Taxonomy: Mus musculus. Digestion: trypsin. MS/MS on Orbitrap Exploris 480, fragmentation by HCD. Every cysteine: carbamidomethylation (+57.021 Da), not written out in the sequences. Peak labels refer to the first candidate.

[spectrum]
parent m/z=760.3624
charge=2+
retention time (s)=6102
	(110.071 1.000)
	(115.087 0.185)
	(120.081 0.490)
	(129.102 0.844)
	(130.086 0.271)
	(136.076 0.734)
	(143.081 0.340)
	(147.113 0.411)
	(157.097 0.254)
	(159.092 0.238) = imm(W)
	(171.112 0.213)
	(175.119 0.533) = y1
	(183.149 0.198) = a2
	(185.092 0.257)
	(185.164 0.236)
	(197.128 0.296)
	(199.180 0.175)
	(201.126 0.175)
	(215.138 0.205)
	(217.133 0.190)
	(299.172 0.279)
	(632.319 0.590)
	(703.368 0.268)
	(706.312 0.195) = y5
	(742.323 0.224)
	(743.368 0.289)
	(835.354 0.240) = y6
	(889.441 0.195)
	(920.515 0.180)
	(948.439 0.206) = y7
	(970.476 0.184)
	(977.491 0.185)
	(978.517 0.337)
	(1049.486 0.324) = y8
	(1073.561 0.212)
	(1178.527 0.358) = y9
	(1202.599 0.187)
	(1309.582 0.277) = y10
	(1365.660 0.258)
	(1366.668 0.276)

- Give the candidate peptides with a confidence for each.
  - IPMETLESWEER	probable

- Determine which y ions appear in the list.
  y1, y5, y6, y7, y8, y9 and y10.